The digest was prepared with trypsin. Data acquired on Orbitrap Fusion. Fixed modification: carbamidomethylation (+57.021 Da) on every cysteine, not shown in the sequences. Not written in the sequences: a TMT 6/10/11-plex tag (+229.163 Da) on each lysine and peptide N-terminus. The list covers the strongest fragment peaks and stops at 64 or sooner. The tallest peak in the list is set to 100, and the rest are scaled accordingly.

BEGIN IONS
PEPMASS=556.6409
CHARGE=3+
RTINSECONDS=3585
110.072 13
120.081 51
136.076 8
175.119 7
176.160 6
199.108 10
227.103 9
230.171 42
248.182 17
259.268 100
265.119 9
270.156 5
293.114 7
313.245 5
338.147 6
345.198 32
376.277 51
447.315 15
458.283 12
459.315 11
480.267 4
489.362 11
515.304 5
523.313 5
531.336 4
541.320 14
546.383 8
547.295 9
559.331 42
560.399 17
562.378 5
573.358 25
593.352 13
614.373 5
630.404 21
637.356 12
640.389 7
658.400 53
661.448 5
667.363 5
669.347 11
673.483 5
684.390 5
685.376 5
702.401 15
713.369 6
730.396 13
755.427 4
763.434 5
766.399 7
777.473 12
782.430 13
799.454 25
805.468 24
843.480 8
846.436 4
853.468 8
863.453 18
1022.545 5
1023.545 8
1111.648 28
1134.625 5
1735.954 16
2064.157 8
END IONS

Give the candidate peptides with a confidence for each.
N[+0.9840]LTVFPENM[+15.9949]K (0.99)

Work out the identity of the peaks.
376.277 → y(1) +K
523.313 → y(2) +M[+15.9949]
637.356 → y(3) +N
766.399 → y(4) +E
863.453 → y(5) +P
345.198 → b(1) +N[+0.9840]
458.283 → b(2) +L
559.331 → b(3) +T
658.400 → b(4) +V
805.468 → b(5) +F
459.315 → y(2)-CH4SO
573.358 → y(3)-CH4SO
702.401 → y(4)-CH4SO
799.454 → y(5)-CH4SO
541.320 → b(3)-H2O
640.389 → b(4)-H2O
531.336 → a(3)
630.404 → a(4)
777.473 → a(5)
120.081 → Imm-F
230.171 → cleaved tag

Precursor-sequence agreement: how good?
Calculation gives m/z 556.6408, hence an error of +0.2 ppm.

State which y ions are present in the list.
y1, y2, y3, y4 and y5.

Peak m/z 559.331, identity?
It is b(3) at m/z 559.331: the first 3 residues (NLT), charge 1+.

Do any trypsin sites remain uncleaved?
Missed sites: 0.